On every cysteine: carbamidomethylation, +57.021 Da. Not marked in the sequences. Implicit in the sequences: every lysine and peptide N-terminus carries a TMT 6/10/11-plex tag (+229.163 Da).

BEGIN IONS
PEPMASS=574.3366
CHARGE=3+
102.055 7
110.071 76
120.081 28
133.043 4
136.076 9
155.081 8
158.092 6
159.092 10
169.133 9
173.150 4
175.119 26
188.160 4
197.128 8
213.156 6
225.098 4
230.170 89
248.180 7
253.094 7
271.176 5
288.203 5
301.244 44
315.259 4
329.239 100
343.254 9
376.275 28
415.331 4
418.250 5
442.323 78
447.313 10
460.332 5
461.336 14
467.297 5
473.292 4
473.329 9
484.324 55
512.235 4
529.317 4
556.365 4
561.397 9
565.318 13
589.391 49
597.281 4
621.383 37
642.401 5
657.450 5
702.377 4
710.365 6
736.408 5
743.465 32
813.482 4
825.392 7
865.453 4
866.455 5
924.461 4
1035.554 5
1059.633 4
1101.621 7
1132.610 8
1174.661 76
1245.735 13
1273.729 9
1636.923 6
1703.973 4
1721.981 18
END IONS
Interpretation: VLFPGIEDHPVLR
Probability correct: 0.99
Modifications: only the fixed ones
Monoisotopic mass: 1719.9875 Da
Mass error: +0.3 ppm
Matched intensity: 68%
Cleavages seen: 11 of 12
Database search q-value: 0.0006
Neutral mass: 1719.988 Da
Residues the ladder does not order: P10-V11
Labelled peaks: 175.119 is y1 | 288.203 is y2 | 484.324 is y4 | 621.383 is y5 | 736.408 is y6 | 865.453 is y7 | 1035.554 is y9 | 1132.610 is y10 | 329.239 is b1 | 442.323 is b2 | 589.391 is b3 | 743.465 is b5 | 158.092 is y1-NH3 | 271.176 is y2-NH3 | 467.297 is y4-NH3 | 301.244 is a1 | 561.397 is a3 | 155.081 is internal PG | 169.133 is internal PV-CO | 197.128 is internal PV | 225.098 is internal DH-CO | 253.094 is internal DH | 512.235 is internal PGIED | 102.055 is imm. E | 110.071 is imm. H | 120.081 is imm. F | 230.170 is cleaved tag

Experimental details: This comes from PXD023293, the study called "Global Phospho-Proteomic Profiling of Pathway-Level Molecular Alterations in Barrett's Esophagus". Species sampled: Homo sapiens. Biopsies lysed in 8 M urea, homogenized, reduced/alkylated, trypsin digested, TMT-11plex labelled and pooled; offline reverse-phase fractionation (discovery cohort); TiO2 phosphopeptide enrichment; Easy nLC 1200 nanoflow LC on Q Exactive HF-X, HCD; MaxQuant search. Conditions of this sample: material: esophageal biopsy; multiplexed: Barrett's esophagus, paired adjacent normal and non-Barrett's control biopsies. Proteolysis was carried out with trypsin. Spectra were acquired on Q Exactive HF-X. These are deconvoluted peaks, so an ion of higher charge, the precursor included, can appear at its 1+ m/z.